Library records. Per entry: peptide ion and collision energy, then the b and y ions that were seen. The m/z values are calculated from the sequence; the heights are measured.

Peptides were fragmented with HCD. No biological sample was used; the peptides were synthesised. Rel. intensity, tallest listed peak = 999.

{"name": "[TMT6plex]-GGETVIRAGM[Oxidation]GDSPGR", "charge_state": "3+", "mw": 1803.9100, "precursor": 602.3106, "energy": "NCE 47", "mz": [175.12,232.14,287.19,329.19,344.21,416.23,471.78,473.26,531.25,535.81,574.30,588.27,673.37,695.35,786.46], "intensity": [390,40,40,230,70,999,100,330,50,30,599,210,490,20,160], "annotation": ["y1","y2","b1","y3","b2","y4","b7^2+","b3","y5","b9^2+","b4","y6","b5","b12^2+","b6"]}

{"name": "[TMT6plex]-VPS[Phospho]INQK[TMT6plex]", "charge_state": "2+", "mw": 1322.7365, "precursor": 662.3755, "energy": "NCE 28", "mz": [329.24,376.28,426.29,498.26,504.33,593.29,618.38,731.46,820.42,995.51], "intensity": [999,110,10,70,50,20,90,80,10,110], "annotation": ["b1","y1","b2","y6^2+","y2","b3","y3","y4","b5","y6"]}

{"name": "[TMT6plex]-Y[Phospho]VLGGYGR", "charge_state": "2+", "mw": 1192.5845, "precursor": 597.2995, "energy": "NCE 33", "mz": [175.12,232.14,395.20,452.23,473.20,509.25,572.27,622.33,685.35,721.40,742.37,799.40,962.46,1019.48], "intensity": [909,480,310,440,609,649,490,460,769,420,539,999,679,689], "annotation": ["y1","y2","y3","y4","b1","y5","b2","y6","b3","y7","b4","b5","b6","b7"]}

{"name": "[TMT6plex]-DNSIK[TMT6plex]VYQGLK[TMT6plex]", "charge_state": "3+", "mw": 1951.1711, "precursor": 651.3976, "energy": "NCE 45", "mz": [345.20,376.28,459.24,489.36,508.81,546.27,546.38,558.34,639.88,647.42,659.36,674.44,703.91,732.42,747.48,804.50,837.50,936.57,1016.61,1115.68,1278.75,1293.83], "intensity": [709,839,440,220,659,999,759,200,130,30,659,310,140,100,20,30,500,260,150,50,30,20], "annotation": ["b1","y1","b2","y2","b5^2+","b3","y3","b6^2+","b7^2+","y7^2+","b4","y4","b8^2+","b9^2+","y9^2+","y10^2+","y5","y6","b5","b6","b7","y7"]}

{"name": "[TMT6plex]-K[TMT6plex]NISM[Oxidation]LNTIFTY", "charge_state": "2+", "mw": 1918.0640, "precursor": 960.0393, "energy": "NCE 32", "mz": [182.08,283.13,430.20,581.36,587.43,638.38,688.90,701.47,745.44,814.56,818.98,869.50,901.59,1048.62,1161.71,1275.75,1376.80,1489.88], "intensity": [40,140,40,90,50,450,999,40,589,40,290,90,40,30,20,30,30,30], "annotation": ["y1","y2","y3","b6^2+","b1","b7^2+","b8^2+","b2","b9^2+","b3","b10^2+","b11^2+","b4","b5","b6","b7","b8","b9"]}

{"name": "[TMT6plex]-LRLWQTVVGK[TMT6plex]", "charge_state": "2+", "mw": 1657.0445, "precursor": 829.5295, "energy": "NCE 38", "mz": [343.25,376.28,433.30,499.36,514.32,532.37,563.85,612.44,613.38,631.43,658.41,732.48,798.52,860.54,926.58,1027.62,1046.62,1126.69,1159.70,1225.76,1282.78], "intensity": [270,859,999,380,90,659,130,80,90,210,110,290,120,190,90,90,250,140,190,170,100], "annotation": ["b1","y1","y2","b2","b6^2+","y3","b7^2+","b3","b8^2+","y4","y9^2+","y5","b4","y6","b5","b6","y7","b7","y8","b8","b9"]}

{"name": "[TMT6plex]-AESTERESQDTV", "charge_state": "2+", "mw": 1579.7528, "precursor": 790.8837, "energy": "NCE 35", "mz": [219.13,301.21,430.25,452.24,516.76,517.28,560.28,618.33,624.31,681.82,732.34,747.37,834.40,1151.52,1280.56], "intensity": [40,90,90,70,60,50,40,40,60,999,100,160,80,70,40], "annotation": ["y2","b1","b2","b6^2+","b7^2+","b3","b8^2+","b4","b9^2+","b10^2+","b11^2+","b5","y7","y10","y11"]}

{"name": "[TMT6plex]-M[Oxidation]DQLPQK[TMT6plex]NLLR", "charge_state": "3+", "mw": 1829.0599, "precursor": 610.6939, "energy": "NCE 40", "mz": [175.12,288.20,377.21,401.29,436.80,492.23,500.83,515.33,549.35,605.90,620.29,658.38,669.92,715.40,727.44,733.38,771.94,872.59,1000.65,1097.70,1210.78], "intensity": [999,85,42,85,42,96,21,85,617,128,191,11,478,53,287,74,21,53,64,563,53], "annotation": ["y1","y2","b1","y3","y5^2+","b2","y6^2+","y4","y7^2+","y8^2+","b3","b7^2+","y9^2+","b8^2+","y10^2+","b4","b9^2+","y5","y6","y7","y8"]}

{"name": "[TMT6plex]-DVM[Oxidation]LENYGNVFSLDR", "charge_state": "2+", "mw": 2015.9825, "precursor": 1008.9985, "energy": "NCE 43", "mz": [175.12,290.15,345.20,403.23,444.27,490.26,591.30,637.33,704.39,736.40,833.43,850.44,907.46,947.47,1070.53,1167.56,1184.57,1313.61,1426.70], "intensity": [649,60,999,60,330,70,80,50,30,50,50,10,50,20,30,20,50,20,20], "annotation": ["y1","y2","b1","y3","b2","y4","b3","y5","b4","y6","b5","y7","y8","b6","y9","b8","y10","y11","y12"]}

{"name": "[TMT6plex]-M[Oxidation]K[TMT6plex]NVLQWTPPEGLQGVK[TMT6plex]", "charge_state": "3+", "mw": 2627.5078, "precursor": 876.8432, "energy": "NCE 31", "mz": [376.28,474.29,528.82,530.83,532.37,577.34,594.86,627.87,660.42,687.90,738.43,830.53,841.48,959.57,1056.63,1060.66,1153.68,1188.72,1254.73,1374.80,1475.84], "intensity": [111,28,55,55,83,999,250,55,55,194,555,55,28,28,166,28,666,55,83,28,111], "annotation": ["y1","b4^2+","y8^2+","b5^2+","y3","y9^2+","b6^2+","y10^2+","y4","b7^2+","b8^2+","y6","y13^2+","y7","y8","b5","y9","b6","y10","b7","b8"]}